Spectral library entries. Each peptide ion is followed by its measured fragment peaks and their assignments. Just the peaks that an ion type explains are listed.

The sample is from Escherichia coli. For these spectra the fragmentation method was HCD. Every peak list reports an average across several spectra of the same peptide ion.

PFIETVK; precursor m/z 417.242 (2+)
120.081 999 imm(F)
129.102 649 y_1-18
130.087 579 y_1-17
147.113 797 y_1
217.134 803 a_2
245.129 536 b_2
344.182 234 IET internal
347.229 288 y_3
476.274 239 y_4
589.357 239 y_5
Assignment confidence: 0.99